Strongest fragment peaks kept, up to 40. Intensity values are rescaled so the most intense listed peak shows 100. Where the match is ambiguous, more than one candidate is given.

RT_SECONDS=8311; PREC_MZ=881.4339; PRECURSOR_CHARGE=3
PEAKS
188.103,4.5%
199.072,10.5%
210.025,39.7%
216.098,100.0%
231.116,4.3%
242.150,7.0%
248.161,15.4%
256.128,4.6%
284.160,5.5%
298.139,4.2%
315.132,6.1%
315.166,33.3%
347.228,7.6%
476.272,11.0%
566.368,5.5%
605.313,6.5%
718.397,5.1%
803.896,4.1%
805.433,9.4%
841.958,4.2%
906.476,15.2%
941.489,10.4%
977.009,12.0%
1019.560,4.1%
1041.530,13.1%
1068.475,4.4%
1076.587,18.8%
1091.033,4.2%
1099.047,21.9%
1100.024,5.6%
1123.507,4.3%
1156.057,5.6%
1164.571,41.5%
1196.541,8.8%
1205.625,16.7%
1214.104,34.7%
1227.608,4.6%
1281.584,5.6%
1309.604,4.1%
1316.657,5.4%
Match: no reliable match
Measured neutral mass: 2641.280 Da

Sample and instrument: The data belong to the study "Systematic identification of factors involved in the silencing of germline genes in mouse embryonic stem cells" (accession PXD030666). Material from Mus musculus was analysed. Protease for the digest: trypsin. What were the spectra measured on? Q Exactive Plus.